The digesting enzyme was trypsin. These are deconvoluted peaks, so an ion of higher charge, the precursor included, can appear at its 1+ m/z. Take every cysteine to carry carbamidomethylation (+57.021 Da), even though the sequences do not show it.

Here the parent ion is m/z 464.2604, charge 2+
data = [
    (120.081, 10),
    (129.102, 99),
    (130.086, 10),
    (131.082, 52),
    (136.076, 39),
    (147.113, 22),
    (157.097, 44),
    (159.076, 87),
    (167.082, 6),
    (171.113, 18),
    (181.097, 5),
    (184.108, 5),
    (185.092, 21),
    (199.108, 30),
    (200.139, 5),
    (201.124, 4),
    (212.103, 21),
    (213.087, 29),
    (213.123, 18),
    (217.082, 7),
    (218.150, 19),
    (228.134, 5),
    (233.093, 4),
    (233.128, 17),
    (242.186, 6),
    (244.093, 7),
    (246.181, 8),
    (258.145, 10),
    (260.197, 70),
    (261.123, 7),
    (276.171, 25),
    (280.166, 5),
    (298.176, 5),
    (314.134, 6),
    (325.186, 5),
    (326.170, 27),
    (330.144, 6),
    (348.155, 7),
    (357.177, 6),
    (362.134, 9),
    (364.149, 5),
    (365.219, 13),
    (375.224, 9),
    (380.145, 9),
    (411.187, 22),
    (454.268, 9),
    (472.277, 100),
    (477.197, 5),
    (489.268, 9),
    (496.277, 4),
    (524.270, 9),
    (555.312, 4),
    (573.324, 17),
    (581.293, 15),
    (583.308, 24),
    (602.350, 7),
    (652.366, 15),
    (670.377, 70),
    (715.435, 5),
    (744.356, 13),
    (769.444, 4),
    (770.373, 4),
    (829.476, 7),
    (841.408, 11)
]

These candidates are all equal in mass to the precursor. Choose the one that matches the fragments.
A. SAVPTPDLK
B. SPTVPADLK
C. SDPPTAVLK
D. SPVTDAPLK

The answer is A, SAVPTPDLK.

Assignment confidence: secure, 99%
Fragment assignments:
129.102,y1-H2O
130.086,y1-NH3
131.082,a2
147.113,y1
159.076,b2
171.113,AV internal
181.097,PT-H2O internal
185.092,PD-CO internal
199.108,PT internal
213.087,PD internal
242.186,y2-H2O
258.145,b3
260.197,y2
280.166,VPT-H2O internal
298.176,VPT internal
314.134,TPD internal
326.170,PDL internal
375.224,y3
411.187,PTPD internal
454.268,y4-H2O
472.277,y4
524.270,PTPDL internal
555.312,y5-H2O
573.324,y5
652.366,y6-H2O
670.377,y6
769.444,y7